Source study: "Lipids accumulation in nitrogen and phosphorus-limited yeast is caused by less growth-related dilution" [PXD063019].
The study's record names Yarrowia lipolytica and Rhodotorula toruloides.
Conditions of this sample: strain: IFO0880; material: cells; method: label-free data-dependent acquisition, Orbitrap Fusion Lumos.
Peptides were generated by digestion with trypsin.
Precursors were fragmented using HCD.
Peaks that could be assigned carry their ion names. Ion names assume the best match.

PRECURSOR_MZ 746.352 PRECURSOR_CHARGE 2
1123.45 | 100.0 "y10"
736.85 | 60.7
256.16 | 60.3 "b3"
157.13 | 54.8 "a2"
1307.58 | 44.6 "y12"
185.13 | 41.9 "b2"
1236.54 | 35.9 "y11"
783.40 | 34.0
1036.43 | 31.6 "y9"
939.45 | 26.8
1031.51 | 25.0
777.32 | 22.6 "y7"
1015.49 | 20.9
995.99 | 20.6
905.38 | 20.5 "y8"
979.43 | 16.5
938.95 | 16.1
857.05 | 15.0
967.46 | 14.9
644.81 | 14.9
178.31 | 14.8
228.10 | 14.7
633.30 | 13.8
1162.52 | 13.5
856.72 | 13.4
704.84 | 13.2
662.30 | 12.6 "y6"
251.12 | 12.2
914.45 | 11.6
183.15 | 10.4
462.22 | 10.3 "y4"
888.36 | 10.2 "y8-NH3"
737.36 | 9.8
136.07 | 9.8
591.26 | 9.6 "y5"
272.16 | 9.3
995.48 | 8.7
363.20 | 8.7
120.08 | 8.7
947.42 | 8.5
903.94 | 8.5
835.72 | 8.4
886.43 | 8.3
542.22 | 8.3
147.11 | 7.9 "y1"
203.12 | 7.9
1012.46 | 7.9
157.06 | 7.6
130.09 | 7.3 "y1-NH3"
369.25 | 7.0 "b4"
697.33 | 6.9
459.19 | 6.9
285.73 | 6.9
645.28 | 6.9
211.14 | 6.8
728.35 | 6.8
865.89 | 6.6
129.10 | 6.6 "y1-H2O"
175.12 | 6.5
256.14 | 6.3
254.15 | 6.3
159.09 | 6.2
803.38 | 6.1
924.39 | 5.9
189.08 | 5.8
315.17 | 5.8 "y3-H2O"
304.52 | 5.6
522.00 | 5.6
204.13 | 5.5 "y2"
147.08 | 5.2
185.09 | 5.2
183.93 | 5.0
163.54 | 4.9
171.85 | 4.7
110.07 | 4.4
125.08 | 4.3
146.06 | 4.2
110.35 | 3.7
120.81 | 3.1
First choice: AIALSMQDAEEEGK (prob. 99%)
Mods: none; Calculated mass: 1490.6923 Da; Bonds covered: 11 of 13; Taxon: Rhodotorula toruloides; Measured neutral mass: 1490.689 Da; Residues the ladder does not order: A1-I2